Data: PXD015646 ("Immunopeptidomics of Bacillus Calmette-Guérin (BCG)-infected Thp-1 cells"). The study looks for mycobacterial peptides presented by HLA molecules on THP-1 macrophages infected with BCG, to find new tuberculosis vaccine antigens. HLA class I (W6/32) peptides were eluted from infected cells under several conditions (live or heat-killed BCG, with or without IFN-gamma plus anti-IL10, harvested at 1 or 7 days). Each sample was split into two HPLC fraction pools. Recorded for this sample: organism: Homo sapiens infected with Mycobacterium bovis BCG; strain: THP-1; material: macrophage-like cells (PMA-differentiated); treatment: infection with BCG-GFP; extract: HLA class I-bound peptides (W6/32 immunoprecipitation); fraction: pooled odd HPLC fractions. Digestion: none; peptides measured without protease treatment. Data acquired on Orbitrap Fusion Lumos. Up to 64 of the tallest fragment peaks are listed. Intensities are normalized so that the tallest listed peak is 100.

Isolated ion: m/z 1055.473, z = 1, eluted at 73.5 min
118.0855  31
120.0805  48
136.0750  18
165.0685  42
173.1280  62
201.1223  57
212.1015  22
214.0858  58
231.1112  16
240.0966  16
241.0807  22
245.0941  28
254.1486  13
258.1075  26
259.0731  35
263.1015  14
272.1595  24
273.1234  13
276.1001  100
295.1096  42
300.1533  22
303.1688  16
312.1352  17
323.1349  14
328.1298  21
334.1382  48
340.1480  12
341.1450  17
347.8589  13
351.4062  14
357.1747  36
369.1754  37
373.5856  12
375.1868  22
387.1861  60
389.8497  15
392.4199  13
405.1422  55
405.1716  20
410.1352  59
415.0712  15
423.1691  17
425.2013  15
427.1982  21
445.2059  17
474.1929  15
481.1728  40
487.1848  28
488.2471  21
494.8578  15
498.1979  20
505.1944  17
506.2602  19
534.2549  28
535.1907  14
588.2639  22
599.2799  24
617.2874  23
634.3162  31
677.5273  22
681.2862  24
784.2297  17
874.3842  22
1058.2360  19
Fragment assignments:
118.0855	y1
375.1868	y3
201.1223	b2
272.1595	b3
387.1861	b4
534.2549	b5
681.2862	b6
357.1747	y3-H2O
505.1944	y4-NH3
369.1754	b4-H2O
617.2874	b6-CH4SO
173.1280	a2
506.2602	a5
300.1533	internal-LAD
334.1382	internal-ADF
405.1422	internal-M[Oxidation]QE
410.1352	internal-DFM[Oxidation]
423.1691	internal-FM[Oxidation]Q
481.1728	internal-ADFM[Oxidation]
120.0805	imm F
Possible identities: {"SLADFM[Oxidation]QEV": 0.99}
Modifications: oxidation on M6 | Bond coverage: 6 of 8 | Protein match: CCR4-NOT transcription complex subunit 1 (CNOT1, A5YKK6) | Residues: 254-262 | Residues whose order the peaks leave open: S1-L2, Q7-E8